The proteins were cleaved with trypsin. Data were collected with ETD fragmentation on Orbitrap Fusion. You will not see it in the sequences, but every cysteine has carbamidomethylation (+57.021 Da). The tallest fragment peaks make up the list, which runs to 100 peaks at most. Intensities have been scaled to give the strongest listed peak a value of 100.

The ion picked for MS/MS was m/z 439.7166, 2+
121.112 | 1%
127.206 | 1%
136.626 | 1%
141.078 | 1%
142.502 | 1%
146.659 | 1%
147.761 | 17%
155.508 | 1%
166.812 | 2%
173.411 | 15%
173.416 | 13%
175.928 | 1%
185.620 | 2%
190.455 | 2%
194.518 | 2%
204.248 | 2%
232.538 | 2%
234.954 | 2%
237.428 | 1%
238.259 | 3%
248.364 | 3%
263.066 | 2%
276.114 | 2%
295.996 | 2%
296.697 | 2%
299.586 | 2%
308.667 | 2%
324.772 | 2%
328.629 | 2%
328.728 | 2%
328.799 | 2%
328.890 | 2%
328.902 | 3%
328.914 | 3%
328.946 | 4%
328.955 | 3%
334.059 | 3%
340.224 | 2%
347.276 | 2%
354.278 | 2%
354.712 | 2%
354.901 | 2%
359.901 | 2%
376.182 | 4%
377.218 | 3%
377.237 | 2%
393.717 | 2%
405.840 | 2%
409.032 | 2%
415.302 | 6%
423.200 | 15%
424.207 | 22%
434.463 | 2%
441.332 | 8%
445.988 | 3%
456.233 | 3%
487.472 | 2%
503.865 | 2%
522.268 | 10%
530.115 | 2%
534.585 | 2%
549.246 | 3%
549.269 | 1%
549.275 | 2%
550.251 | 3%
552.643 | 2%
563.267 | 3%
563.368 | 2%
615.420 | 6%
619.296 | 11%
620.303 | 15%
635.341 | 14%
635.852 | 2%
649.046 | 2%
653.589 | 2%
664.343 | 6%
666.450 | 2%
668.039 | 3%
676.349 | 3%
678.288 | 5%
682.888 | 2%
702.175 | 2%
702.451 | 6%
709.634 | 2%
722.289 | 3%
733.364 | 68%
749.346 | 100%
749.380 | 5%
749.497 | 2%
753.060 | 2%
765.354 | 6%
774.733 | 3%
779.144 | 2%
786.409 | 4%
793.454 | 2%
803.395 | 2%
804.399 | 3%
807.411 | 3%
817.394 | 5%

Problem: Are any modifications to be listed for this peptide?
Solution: Modifications to report: none.

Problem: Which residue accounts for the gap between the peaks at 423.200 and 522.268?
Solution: Taking the difference yields 99.068, in agreement with valine (V), residue mass 99.068.

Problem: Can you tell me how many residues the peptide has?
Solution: Its length is 7 residues.

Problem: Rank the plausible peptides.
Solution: ENPVYEK
Conf.: high, 99%
Other candidates: none

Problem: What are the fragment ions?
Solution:
ion	m/z
y5	635.341
y6 +N	749.380
z3 +YEK	423.200
z4 +V	522.268
z6 +NP	733.364
c5	620.303
c6 +E	749.346
z3+H	424.207
c4-H	456.233
c5-H	619.296